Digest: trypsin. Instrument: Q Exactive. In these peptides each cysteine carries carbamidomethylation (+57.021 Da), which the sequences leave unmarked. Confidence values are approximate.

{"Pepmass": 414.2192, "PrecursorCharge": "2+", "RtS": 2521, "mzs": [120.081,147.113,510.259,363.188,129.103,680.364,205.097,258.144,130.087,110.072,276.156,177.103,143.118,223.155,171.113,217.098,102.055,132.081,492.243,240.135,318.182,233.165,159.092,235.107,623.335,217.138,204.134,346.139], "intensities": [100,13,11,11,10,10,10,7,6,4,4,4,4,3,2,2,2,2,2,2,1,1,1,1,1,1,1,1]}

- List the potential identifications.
  FGIFSEK (confidence 0.99)

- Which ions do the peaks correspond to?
  120.081 (imm(F)); 147.113 (y1+); 510.259 (y4+); 363.188 (y3+); 129.103 (y1-H2O+); 680.364 (y6+); 205.097 (b2+); 258.144 (y2-H2O+); 130.087 (y1-NH3+); 276.156 (y2+); 177.103 (a2+); 143.118 (GI-CO internal); 171.113 (GI internal); 217.098 (FS-H2O internal); 102.055 (imm(E)); 492.243 (y4-H2O+); 318.182 (b3+); 235.107 (FS internal); 623.335 (y5+)

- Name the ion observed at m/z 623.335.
  The signal at m/z 623.335 corresponds to y5+, namely the last 5 residues (IFSEK), charge 1+.

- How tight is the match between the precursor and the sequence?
  The error is +1.6 ppm, given a calculated m/z of 414.2185.